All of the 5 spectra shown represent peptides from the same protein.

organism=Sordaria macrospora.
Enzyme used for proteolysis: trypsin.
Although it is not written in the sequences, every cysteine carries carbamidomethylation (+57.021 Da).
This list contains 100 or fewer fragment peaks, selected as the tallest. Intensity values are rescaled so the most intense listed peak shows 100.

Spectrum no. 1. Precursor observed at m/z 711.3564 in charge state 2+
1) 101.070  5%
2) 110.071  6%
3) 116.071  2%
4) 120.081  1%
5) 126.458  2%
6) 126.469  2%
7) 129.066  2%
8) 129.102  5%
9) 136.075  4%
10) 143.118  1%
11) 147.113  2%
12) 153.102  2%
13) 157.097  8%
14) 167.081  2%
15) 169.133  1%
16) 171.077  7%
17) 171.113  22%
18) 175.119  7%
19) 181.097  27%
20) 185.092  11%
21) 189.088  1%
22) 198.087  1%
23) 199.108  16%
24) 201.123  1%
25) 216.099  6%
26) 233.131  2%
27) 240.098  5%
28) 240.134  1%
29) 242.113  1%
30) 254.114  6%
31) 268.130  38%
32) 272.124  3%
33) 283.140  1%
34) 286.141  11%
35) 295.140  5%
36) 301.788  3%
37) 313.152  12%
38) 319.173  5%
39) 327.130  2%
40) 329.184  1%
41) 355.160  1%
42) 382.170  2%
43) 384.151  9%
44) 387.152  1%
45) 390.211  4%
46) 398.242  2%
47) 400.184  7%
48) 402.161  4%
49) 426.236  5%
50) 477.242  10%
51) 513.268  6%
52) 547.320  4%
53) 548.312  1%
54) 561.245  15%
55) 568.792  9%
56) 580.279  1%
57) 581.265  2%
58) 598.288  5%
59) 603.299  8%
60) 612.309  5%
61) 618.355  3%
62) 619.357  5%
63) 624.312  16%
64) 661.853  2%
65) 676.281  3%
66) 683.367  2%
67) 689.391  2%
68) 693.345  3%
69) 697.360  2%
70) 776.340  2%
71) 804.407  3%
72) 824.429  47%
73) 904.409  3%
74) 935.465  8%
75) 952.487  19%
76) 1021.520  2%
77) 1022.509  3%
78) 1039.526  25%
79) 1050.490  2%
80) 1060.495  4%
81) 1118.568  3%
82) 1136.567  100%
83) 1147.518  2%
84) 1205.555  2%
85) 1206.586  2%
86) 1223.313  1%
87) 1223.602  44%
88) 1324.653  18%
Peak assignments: 1136.567 (y11); 824.429 (y8); 1223.602 (y12); 268.130 (b3-H2O); 181.097 (b2-H2O); 1039.526 (y10); 171.113 (a2); 952.487 (y9); 1324.653 (y13); 624.312 (y6); 199.108 (b2); 313.152 (PSQ internal); 185.092 (SP internal); 286.141 (b3); 477.242 (y5); 568.792 (y11++); 935.465 (y9-NH3); 603.299 (y12-H2O++); 157.097 (SP-CO internal); 171.077 (TS-H2O internal); 175.119 (y1); 400.184 (SPSQ internal); 216.099 (SQ internal); 513.268 (PSQIS internal); 254.114 (SPS-H2O internal); 426.236 (PSQI internal); 295.140 (PSQ-H2O internal); 598.288 (b6); 319.173 (y3); 612.309 (y12++); 101.070 (imm(Q)); 390.211 (y4); 1118.568 (y11-H2O); 272.124 (SPS internal); 1022.509 (y10-NH3); 1021.520 (y10-H2O); 167.081 (SP-H2O internal); 1206.586 (y12-NH3); 129.066 (AG internal); 581.265 (b6-NH3); 580.279 (b6-H2O); 329.184 (SQI internal); 189.088 (TS internal); 198.087 (SQ-H2O internal); 201.123 (IS internal); 120.081 (imm(F))
Likeliest peptide: PTSPSQISFSAGSR (secure)

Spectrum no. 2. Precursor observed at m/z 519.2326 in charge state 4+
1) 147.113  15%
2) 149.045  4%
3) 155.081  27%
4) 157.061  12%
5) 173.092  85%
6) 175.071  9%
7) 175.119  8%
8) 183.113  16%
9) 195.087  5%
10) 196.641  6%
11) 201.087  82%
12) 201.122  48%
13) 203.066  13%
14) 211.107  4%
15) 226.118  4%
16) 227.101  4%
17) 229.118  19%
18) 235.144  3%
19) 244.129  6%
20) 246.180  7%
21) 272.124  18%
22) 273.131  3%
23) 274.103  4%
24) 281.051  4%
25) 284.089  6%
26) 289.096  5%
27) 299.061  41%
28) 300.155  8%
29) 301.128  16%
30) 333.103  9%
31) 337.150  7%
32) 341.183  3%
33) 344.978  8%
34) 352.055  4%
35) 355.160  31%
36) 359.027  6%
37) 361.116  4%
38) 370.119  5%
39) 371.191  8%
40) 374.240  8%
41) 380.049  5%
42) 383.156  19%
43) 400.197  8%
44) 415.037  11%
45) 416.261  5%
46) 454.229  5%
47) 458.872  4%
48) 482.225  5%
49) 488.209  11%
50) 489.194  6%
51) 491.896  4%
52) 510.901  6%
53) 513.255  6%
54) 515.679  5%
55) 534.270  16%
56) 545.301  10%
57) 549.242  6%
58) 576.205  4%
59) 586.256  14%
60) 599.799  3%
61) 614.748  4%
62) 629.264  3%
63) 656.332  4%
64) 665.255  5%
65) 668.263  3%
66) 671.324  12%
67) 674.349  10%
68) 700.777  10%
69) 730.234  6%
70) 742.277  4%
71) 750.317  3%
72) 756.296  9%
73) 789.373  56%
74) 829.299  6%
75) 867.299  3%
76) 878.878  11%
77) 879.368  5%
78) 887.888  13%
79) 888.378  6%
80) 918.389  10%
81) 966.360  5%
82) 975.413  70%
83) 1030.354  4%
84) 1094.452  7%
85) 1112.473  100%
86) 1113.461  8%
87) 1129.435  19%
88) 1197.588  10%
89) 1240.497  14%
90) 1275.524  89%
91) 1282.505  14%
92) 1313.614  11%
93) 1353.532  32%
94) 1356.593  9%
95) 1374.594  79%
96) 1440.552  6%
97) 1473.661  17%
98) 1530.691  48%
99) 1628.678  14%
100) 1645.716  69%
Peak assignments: 1112.473 (y10); 1275.524 (y11); 173.092 (a2); 201.087 (b2); 1374.594 (y12); 975.413 (y9); 1645.716 (y15); 1530.691 (y14); 201.122 (EV-CO internal); 229.118 (EV internal); 272.124 (N[Deamidated]GV internal); 1473.661 (y13); 534.270 (y5); 301.128 (YH internal); 147.113 (y1); 1628.678 (y15-NH3); 887.888 (y16++); 671.324 (y6); 878.878 (y16-H2O++); 488.209 (y9++); 918.389 (y8); 1356.593 (y12-H2O); 371.191 (N[Deamidated]GVV internal); 400.197 (VYH internal); 374.240 (y4); 300.155 (b3); 1094.452 (y10-H2O); 246.180 (y2); 549.242 (y15+++); 510.901 (y14+++); 289.096 (CGA internal); 195.087 (HG internal); 458.872 (y12+++); 491.896 (y13+++); 211.107 (EV-H2O internal); 629.264 (y11-H2O++)
Likeliest peptide: AEVEN[Deamidated]GVVYHGSCHCGAVK (probable)

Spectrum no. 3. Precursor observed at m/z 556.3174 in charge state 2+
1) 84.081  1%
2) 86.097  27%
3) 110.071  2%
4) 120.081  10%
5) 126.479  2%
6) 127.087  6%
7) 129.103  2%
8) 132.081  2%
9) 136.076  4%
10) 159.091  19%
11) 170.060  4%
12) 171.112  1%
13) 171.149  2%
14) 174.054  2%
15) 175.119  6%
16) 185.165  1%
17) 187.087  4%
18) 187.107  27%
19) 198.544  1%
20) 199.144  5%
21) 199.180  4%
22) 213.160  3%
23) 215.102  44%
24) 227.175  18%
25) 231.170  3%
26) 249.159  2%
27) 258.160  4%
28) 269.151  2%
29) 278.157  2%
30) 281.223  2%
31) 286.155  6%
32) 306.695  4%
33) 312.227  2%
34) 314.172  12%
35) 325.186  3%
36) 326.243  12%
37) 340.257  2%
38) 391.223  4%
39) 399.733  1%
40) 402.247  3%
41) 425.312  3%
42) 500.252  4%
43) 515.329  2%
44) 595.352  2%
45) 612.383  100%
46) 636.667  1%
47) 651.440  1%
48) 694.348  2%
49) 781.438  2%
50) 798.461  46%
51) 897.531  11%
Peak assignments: 612.383 (y5); 798.461 (y6); 215.102 (b2); 187.107 (a2); 86.097 (imm(L/I)); 159.091 (imm(W)); 314.172 (b3); 897.531 (y7); 286.155 (VW internal); 175.119 (y1); 199.144 (VV internal); 306.695 (y5++); 258.160 (VW-CO internal); 500.252 (b4); 391.223 (y6-NH3++); 402.247 (y3); 325.186 (PIN internal); 781.438 (y6-NH3); 515.329 (y4); 171.149 (VV-CO internal); 595.352 (y5-NH3); 399.733 (y6++)
Likeliest peptide: N[Deamidated]VVWPINLR (secure)

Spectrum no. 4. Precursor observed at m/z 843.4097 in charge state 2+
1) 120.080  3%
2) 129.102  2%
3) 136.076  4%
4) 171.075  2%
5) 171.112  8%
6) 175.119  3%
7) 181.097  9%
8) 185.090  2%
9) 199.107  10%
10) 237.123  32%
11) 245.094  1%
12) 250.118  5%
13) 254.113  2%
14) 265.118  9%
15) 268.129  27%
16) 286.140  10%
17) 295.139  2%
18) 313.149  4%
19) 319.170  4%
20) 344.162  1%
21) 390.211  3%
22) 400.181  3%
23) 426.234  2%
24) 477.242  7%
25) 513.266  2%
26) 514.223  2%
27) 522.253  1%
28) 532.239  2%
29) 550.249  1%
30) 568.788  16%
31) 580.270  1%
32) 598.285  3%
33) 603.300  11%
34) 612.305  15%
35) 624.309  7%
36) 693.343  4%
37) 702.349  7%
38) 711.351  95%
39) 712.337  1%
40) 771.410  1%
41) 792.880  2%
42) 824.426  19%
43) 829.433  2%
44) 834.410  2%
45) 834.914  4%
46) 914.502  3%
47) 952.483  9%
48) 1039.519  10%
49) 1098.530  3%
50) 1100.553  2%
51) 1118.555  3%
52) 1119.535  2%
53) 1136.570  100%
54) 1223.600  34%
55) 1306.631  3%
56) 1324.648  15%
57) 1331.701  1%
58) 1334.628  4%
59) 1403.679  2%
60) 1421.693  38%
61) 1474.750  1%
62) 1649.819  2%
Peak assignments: 1136.570 (y11); 1421.693 (y14); 1223.600 (y12); 237.123 (a2); 268.129 (PTS-H2O internal); 824.426 (y8); 568.788 (y11++); 1324.648 (y13); 612.305 (y12++); 603.300 (y12-H2O++); 199.107 (PT internal); 1039.519 (y10); 286.140 (PTS internal); 181.097 (PT-H2O internal); 952.483 (y9); 265.118 (b2); 171.112 (PT-CO internal); 477.242 (y5); 624.309 (y6); 702.349 (y14-H2O++); 136.076 (imm(Y)); 313.149 (PSQ internal); 319.170 (y3); 120.080 (imm(F)); 1118.555 (y11-H2O); 175.119 (y1); 1306.631 (y13-H2O); 390.211 (y4); 598.285 (PTSPSQ internal); 400.181 (SPSQ internal); 513.266 (PSQIS internal); 426.234 (PSQI internal); 185.090 (SP internal); 1403.679 (y14-H2O); 792.880 (y15++); 532.239 (b5-H2O); 1119.535 (y11-NH3); 834.410 (p-H2O++); 295.139 (PSQ-H2O internal); 522.253 (a5); 550.249 (b5); 344.162 (b3-H2O)
Likeliest peptide: TYPTSPSQISFSAGSR (secure)

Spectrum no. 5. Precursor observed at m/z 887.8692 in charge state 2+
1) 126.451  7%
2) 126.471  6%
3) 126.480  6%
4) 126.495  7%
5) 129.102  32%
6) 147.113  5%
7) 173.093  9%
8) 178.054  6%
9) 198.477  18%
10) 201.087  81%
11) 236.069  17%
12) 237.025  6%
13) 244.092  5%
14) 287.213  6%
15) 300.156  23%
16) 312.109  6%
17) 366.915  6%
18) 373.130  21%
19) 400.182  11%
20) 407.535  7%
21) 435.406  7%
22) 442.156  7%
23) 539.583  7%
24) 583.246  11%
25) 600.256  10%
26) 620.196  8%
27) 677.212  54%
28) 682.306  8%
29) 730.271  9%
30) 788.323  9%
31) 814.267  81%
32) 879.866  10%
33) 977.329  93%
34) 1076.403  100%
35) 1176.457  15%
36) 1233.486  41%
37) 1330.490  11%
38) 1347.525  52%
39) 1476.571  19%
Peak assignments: 1076.403 (y9); 977.329 (y8); 201.087 (b2); 814.267 (y7); 677.212 (y6); 300.156 (b3); 373.130 (y3); 236.069 (y2); 400.182 (VENG internal); 583.246 (b6-NH3); 600.256 (b6); 173.093 (a2); 620.196 (y5); 682.306 (b7-NH3); 244.092 (EN internal)
Likeliest peptide: AEVENGVVYHGSCHCG (secure)

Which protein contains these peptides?
CENP-V/GFA domain-containing protein (SMACR_01804, A0A8S9A3H4).

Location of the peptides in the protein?
AEVENGVVYHGSCHCG (155-170), AEVENGVVYHGSCHCGAVK (155-173), TYPTSPSQISFSAGSR (206-221), PTSPSQISFSAGSR (208-221), NVVWPINLR (274-282).

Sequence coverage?
44/320 residues (14%).